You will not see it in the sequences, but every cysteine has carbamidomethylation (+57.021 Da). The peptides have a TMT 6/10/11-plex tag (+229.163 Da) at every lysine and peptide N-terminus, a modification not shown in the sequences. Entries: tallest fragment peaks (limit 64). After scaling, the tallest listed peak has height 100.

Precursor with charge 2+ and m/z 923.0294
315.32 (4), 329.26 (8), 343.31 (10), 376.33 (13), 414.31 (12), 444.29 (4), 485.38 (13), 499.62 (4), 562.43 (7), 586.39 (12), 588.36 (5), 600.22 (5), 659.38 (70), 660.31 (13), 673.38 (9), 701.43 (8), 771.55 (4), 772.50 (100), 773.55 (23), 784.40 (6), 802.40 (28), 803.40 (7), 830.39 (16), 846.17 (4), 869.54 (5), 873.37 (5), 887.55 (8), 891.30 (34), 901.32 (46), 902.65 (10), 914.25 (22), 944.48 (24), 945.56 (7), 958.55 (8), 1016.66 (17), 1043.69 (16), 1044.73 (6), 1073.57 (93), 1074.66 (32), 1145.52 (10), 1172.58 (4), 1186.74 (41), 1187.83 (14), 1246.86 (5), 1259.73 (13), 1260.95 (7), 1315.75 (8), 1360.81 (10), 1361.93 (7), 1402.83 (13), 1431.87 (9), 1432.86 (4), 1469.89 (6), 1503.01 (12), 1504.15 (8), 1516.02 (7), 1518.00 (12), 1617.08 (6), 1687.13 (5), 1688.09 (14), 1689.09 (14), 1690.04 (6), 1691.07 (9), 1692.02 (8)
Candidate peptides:
* LAATSEVGDLPWK (99%)
Chemical formula: C79[13C]8H139N17[15N]2O24
Precursor error: -0.4 ppm
Intensity explained: 70%
Cleavages seen: 12 of 12
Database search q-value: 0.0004
Taxon: Homo sapiens
Observed mass: 1844.044 Da
Residues the ladder does not order: none
Matched peaks:
| m/z | ion |
|---|---|
| 376.33 | y1 |
| 562.43 | y2 |
| 659.38 | y3 |
| 772.50 | y4 |
| 887.55 | y5 |
| 944.48 | y6 |
| 1043.69 | y7 |
| 1172.58 | y8 |
| 1259.73 | y9 |
| 1360.81 | y10 |
| 1431.87 | y11 |
| 1503.01 | y12 |
| 343.31 | b1 |
| 414.31 | b2 |
| 485.38 | b3 |
| 586.39 | b4 |
| 673.38 | b5 |
| 802.40 | b6 |
| 958.55 | b8 |
| 1073.57 | b9 |
| 1186.74 | b10 |
| 1469.89 | b12 |
| 869.54 | y5-H2O |
| 784.40 | b6-H2O |
| 315.32 | a1 |
| 914.25 | precursor-H2O 2+ |
| 660.31 | y3 13C |
| 773.55 | y4 13C |
| 803.40 | b6 13C |
| 945.56 | y6 13C |
| 1044.73 | y7 13C |
| 1074.66 | b9 13C |
| 1187.83 | b10 13C |
| 1361.93 | y10 13C |
| 1432.86 | y11 13C |
| 1504.15 | y12 13C |

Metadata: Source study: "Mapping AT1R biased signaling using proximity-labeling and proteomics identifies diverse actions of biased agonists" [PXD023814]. Source organism: Homo sapiens. Recorded for this sample: material: cells (streptavidin-enriched proximity-labeled proteins); genotype: doxycycline-inducible AT1R-APEX overexpression; extract: biotin-streptavidin enrichment; method: TMT multiplexed labeling, Orbitrap. Digest: trypsin. Dissociation method: CID. Fragment m/z values are accurate only to about 0.5.